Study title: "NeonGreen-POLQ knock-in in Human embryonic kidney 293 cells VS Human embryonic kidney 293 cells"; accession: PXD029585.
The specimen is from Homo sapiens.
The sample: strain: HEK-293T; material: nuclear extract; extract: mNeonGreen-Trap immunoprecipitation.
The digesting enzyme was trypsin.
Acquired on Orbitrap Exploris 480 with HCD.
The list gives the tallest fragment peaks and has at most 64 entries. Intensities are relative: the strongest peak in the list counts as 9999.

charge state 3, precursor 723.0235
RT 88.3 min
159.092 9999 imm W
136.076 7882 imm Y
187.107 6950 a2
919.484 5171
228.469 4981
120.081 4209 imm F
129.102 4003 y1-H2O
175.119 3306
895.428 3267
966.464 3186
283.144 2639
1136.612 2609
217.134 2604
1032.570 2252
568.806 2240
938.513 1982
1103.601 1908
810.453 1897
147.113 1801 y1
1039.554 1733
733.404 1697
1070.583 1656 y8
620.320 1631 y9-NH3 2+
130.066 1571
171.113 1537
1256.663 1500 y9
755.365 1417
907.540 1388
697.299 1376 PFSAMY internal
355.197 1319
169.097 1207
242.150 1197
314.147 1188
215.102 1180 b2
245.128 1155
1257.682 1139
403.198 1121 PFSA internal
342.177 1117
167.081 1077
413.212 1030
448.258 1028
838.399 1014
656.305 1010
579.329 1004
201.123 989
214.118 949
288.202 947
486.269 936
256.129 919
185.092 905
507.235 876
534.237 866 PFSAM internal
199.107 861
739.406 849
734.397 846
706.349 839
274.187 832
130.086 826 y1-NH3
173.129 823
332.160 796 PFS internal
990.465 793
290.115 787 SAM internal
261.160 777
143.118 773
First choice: DVPFSAMYWYNYEILKK
Confidence: 0.90
Molecular formula: C105H147N21O27S | Calculated monoisotopic mass: 2166.0496 Da | Precursor mass error: -0.4 ppm | Explained intensity: 38% | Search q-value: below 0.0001 | Source protein: Mitochondrial glutathione transporter SLC25A40 (SLC25A40, Q8TBP6) | Residues: 206-222 | Protein's organism: Homo sapiens | Neutral mass: 2166.049 Da